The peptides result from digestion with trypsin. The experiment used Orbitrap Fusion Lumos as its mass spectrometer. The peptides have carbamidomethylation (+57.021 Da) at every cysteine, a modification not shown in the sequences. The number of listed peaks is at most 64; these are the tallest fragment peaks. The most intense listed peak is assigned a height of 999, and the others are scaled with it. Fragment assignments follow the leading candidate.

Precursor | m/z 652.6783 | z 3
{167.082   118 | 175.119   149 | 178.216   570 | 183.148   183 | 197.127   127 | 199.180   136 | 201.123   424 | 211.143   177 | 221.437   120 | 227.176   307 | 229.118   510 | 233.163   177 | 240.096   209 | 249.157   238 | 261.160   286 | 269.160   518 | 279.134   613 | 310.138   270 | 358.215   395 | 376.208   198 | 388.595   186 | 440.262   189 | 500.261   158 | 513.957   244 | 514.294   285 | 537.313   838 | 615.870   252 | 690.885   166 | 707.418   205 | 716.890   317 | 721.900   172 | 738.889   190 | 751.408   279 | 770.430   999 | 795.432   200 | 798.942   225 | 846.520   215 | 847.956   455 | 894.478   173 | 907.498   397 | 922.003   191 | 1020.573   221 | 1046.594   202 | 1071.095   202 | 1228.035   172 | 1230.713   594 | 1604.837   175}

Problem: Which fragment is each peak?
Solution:
- y1 +R, 175.119
- y4++ +AFK, 261.160
- y6 +TE, 751.408
- y6++, 376.208
- y8 +GV, 907.498
- y9 +L, 1020.573
- y11 +PI, 1230.713
- y11++, 615.870
- y13++ +PD, 721.900
- y14++ +P, 770.430
- y15++ +G, 798.942
- b2 +VE, 229.118
- a2, 201.123
- internal PPD, 310.138

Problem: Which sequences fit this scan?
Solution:
* VEMGPPDPILGVTEAFKR | 0.99